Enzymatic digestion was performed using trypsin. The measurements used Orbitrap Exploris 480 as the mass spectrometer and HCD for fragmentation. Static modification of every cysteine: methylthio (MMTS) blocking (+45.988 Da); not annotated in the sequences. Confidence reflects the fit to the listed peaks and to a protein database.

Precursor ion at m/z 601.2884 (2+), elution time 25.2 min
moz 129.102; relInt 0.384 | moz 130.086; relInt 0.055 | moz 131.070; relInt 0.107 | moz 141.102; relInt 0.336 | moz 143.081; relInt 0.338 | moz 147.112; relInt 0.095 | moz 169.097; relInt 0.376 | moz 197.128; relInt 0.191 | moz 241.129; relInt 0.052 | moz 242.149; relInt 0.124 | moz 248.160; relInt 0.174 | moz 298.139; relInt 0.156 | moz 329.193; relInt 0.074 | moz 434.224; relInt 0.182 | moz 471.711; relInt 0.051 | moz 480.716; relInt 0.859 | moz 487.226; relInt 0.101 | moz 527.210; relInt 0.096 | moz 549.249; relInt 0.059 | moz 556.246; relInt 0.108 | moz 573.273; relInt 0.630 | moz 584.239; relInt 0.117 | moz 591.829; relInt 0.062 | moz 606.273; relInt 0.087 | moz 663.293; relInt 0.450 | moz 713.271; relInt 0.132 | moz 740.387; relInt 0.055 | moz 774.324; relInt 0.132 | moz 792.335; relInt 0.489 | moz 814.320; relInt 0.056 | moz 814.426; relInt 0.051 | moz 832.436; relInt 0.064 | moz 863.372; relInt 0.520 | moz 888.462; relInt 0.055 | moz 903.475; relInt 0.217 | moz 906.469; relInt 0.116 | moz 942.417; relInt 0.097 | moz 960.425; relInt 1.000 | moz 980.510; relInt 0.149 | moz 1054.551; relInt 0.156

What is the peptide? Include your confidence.
AAVPAEGGDGETK [secure]

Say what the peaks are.
129.102	y1-H2O
130.086	y1-NH3
141.102	int PA-CO
143.081	b2
147.112	y1
169.097	int PA
197.128	int VP
242.149	b3
248.160	y2
298.139	int PAE
434.224	y4
471.711	y10-H2O(2+)
480.716	y10(2+)
527.210	int PAEGGD
549.249	y5
606.273	y6
663.293	y7
774.324	y8-H2O
792.335	y8
863.372	y9
942.417	y10-H2O
960.425	y10

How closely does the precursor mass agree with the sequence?
The m/z calculates to 601.2884, so the error is 0.0 ppm.

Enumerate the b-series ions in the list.
b2 and b3.

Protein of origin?
Lysine--tRNA ligase (AXG93_1862s1350, A0A176W7Y4), residues 19 to 31.

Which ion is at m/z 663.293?
The peak at m/z 663.293 is the ion y7, which here means the last 7 residues (GGDGETK), charge 1+.